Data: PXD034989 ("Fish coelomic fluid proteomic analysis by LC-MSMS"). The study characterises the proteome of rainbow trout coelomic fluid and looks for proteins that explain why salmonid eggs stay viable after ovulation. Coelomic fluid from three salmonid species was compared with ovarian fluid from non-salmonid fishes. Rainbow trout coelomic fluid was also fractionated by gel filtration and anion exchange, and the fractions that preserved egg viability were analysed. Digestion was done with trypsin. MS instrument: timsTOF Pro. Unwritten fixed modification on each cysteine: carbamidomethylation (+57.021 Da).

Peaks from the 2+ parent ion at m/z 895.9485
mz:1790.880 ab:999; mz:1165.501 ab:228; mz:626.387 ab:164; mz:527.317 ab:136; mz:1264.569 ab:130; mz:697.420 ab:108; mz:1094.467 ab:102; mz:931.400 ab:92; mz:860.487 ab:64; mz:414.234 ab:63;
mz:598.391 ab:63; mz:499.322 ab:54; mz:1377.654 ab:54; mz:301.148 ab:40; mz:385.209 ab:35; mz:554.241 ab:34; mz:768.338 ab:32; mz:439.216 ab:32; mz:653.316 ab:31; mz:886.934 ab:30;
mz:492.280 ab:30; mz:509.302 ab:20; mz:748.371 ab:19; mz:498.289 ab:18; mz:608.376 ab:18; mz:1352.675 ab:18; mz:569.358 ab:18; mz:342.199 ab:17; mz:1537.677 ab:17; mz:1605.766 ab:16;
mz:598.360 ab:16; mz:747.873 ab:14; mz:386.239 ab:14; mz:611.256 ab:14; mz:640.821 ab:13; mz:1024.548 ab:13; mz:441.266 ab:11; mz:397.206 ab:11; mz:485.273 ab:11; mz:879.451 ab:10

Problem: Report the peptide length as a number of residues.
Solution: Peptide length = 15 residues.

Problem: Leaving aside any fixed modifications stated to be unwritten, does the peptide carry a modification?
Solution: Negative.

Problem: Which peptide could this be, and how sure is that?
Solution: {"GKDLLVAYYDVDYEK": "secure"}

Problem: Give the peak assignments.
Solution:
301.148: b3
342.199: int(DLL)
386.239: a4
397.206: b4-NH3
414.234: b4
439.216: y3
441.266: int(DLLV)
499.322: a5
509.302: b5-H2O
527.317: b5
554.241: y4
598.391: a6
608.376: b6-H2O
626.387: b6
653.316: y5
697.420: b7
768.338: y6
860.487: b8
886.934: precursor-H2O^2
931.400: y7
1094.467: y8
1165.501: y9
1264.569: y10
1352.675: b12
1377.654: y11
1605.766: y13
1790.880: precursor

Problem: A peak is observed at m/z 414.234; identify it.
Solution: What appears at m/z 414.234 is b4, namely the first 4 residues (GKDL), charge 1+.

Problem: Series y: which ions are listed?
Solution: y3, y4, y5, y6, y7, y8, y9, y10, y11 and y13.

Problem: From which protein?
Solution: Protein disulfide-isomerase (EOD39_21347, A0A444USX7, Acipenser ruthenus), residues 559 to 573; number of other genes with the same peptide: 27.